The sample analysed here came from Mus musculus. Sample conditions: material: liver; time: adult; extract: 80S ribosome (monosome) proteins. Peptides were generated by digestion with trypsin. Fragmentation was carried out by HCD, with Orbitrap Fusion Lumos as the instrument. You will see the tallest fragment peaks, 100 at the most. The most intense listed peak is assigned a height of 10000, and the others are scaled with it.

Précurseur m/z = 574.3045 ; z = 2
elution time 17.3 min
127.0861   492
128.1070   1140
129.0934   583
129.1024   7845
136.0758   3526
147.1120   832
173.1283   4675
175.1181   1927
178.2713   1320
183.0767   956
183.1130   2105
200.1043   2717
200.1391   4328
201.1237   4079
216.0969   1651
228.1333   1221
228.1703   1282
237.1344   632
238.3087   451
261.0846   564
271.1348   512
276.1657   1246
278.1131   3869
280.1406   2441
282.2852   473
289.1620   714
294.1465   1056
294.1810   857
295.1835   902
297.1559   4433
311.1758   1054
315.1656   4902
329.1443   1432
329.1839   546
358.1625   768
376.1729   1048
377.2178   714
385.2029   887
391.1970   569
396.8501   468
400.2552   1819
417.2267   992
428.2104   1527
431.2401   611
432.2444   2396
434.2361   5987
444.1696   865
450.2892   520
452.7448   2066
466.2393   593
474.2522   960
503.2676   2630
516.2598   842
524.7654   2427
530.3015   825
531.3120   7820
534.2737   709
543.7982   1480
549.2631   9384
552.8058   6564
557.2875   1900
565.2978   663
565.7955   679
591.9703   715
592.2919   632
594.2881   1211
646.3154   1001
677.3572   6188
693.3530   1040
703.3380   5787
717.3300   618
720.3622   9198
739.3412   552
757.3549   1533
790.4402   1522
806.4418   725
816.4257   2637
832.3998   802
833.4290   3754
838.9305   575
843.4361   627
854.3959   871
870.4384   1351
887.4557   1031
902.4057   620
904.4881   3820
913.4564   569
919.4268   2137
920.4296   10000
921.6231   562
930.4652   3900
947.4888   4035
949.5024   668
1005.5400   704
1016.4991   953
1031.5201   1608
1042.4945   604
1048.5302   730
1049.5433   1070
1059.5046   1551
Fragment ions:
175.1181  y1 +R
276.1657  y2 +T
377.2178  y3 +T
434.2361  y4 +G
549.2631  y5 +D
720.3622  y6 +K(+43.01)
417.2267  y7^2 +I
947.4888  y8 +N
474.2522  y8^2
1048.5302  y9 +T
524.7654  y9^2
201.1237  b2 +VT
315.1656  b3 +N
703.3380  y6-17
816.4257  y7-17
930.4652  y8-17
1031.5201  y9-17
516.2598  y9-17^2
183.1130  b2-18
297.1559  b3-18
428.2104  b8-17^2
173.1283  a2
565.2978  p-18^2
565.7955  p-17^2
329.1839  TNI internal
Sequence: VTNIK(+43.01)DGTTR [0.85]
Molecular formula: C46H82N16O18
Theoretical neutral mass: 1146.5993 Da
Intensity explained: 38%
Bond coverage: 9 of 9
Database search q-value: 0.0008
Species: Mus musculus
Measured neutral mass: 1146.594 Da
Order not fixed by the main ion series: none